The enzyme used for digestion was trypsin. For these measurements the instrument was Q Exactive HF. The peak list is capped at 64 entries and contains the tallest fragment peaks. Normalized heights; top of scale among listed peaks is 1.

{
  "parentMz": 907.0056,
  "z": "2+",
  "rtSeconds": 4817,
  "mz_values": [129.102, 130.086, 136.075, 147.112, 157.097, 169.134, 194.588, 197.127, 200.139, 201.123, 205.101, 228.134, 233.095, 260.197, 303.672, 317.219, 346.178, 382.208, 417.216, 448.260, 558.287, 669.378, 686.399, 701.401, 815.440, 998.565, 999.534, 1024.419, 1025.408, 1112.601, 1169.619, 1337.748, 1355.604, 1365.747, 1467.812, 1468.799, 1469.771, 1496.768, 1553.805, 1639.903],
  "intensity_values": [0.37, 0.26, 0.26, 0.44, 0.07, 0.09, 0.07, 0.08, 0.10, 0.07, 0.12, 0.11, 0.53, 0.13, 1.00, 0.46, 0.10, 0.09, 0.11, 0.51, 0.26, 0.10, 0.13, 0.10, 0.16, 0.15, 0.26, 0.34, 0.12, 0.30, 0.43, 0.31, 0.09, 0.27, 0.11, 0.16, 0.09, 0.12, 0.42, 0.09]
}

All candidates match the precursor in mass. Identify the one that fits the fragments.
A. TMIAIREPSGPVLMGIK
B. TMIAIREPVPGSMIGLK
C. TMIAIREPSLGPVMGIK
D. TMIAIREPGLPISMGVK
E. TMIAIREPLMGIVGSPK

Final answer: C, TMIAIREPSLGPVMGIK. Matched fragment ions of the b and y series: 15 for A, 12 for B, 18 for C, 8 for D and 8 for E.

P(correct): 99%
Peak annotations:
129.102: y1-H2O
130.086: y1-NH3
147.112: y1
169.134: int(PV-CO)
197.127: int(PV)
201.123: int(SL)
205.101: a2
233.095: b2
260.197: y2
317.219: y3
346.178: b3
417.216: b4
448.260: y4
669.378: b6-NH3
686.399: b6
701.401: y7
815.440: b7
998.565: y10
999.534: b9
1112.601: b10
1169.619: b11
1337.748: a13
1365.747: b13
1467.812: y14
1468.799: a14
1496.768: b14
1553.805: b15